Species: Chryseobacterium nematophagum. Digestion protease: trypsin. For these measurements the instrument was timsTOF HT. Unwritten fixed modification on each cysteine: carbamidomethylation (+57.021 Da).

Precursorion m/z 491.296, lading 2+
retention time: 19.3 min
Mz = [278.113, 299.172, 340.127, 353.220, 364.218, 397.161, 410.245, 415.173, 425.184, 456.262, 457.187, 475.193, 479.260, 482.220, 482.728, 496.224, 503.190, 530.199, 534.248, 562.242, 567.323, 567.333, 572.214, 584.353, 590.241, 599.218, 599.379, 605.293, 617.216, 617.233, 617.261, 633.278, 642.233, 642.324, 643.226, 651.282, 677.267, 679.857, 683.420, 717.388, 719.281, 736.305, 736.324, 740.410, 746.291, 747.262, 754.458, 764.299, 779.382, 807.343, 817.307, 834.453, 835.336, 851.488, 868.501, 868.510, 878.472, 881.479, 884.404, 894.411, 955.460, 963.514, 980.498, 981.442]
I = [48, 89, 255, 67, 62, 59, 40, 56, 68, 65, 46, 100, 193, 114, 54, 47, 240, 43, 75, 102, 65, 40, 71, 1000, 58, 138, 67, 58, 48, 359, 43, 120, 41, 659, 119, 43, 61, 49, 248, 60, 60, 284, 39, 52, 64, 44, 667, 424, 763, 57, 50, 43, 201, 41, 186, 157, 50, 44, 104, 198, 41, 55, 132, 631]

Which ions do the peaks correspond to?
299.172 -> b3 | 567.323 -> y5-NH3 | 584.353 -> y5 | 683.420 -> y6 | 754.458 -> y7 | 868.501 -> y8

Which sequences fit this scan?
LNAVPRPSK (0.99)
Further peaks fit a co-eluting peptide: SDHYNFAK, charge 2, m/z 491.23; its peaks: 340.127 -> b3 | 479.260 -> y4 | 503.190 -> b4 | 617.233 -> b5 | 642.324 -> y5 | 764.299 -> b6 | 779.382 -> y6 | 835.336 -> b7 | 894.411 -> y7